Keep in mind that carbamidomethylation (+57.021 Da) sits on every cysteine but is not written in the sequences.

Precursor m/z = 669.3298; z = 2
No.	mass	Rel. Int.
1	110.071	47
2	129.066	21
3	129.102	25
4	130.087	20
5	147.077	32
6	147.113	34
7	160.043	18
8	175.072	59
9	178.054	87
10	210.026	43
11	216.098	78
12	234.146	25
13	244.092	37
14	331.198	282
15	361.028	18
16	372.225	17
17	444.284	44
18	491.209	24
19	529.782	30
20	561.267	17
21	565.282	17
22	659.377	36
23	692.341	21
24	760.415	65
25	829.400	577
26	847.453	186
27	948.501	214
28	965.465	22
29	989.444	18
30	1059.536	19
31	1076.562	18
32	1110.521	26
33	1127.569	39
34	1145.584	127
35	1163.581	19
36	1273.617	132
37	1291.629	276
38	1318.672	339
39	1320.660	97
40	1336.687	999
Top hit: SSSQTSTSQLPSK [0.99]
PTMs: none | Calculated monoisotopic mass: 1336.6470 Da | Error: -1.5 ppm | Backbone bonds with an ion: 10 of 12 | Protein's organism: Homo sapiens | Order not fixed by the main ion series: S8-Q9
Ion assignments:
y1: 147.113
y2: 234.146
y3: 331.198
y4: 444.284
y6: 659.377
y7: 760.415
y8: 847.453
y9: 948.501
y10: 1076.562
y11: 1163.581
b2: 175.072
b5: 491.209
y1-H2O: 129.102
y1-NH3: 130.087
y10-NH3: 1059.536
y10-H2O^2: 529.782
y11-H2O: 1145.584
b3-H2O: 244.092
b10-H2O: 989.444
a2: 147.077

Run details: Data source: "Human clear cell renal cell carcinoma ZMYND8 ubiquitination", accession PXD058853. The sample analysed here came from Homo sapiens. Conditions of this sample: strain: HEK293T; material: cell lysate immunoprecipitate; genotype: overexpression of tagged ZMYND8, ubiquitin and SPOP. Proteolytic enzyme: trypsin. Instrument = LTQ Orbitrap Elite. Note that fragments of known charge are reported as if singly charged.